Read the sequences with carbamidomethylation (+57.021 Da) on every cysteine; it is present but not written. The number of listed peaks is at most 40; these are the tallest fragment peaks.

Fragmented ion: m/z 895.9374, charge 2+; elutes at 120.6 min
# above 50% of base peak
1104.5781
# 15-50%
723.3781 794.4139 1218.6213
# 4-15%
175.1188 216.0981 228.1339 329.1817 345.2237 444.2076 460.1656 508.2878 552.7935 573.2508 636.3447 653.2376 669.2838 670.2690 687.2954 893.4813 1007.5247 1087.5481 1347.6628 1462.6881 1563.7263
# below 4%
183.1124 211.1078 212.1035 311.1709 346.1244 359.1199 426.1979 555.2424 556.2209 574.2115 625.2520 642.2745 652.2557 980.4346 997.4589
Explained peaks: 175.1188 (y1 +R), 345.2237 (y3 +GI), 508.2878 (y4 +Y), 636.3447 (y5 +Q), 723.3781 (y6 +S), 794.4139 (y7 +A), 893.4813 (y8 +V), 1007.5247 (y9 +N), 1104.5781 (y10 +P), 552.7935 (y10++), 1218.6213 (y11 +N), 1347.6628 (y12 +E), 1462.6881 (y13 +D), 1563.7263 (y14 +T), 228.1339 (b2 +LN), 329.1817 (b3 +T), 444.2076 (b4 +D), 573.2508 (b5 +E), 687.2954 (b6 +N), 997.4589 (b9 +PNV), 1087.5481 (y10-NH3), 211.1078 (b2-NH3), 311.1709 (b3-H2O), 426.1979 (b4-H2O), 555.2424 (b5-H2O), 556.2209 (b5-NH3), 669.2838 (b6-H2O), 670.2690 (b6-NH3), 980.4346 (b9-NH3), 212.1035 (internal NP), 216.0981 (internal NT), 346.1244 (internal TDE), 359.1199 (internal DEN), 460.1656 (internal NTDE)
Best candidate: LNTDENPNVASQYGIR
Posterior probability: 99%
Other possibilities: -
PTMs: none; Elemental formula: C75H119N23O28; Monoisotopic mass: 1789.8595 Da; Matched intensity: 95%; Measured neutral mass: 1789.860 Da

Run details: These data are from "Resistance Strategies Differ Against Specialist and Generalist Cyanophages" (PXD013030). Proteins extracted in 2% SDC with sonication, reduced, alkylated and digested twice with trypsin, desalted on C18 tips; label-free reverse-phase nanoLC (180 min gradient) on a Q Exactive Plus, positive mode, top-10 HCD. Sample conditions: organism: Synechococcus; treatment: cyanophage infection. The protease here was trypsin. Tandem mass spectra were obtained by HCD.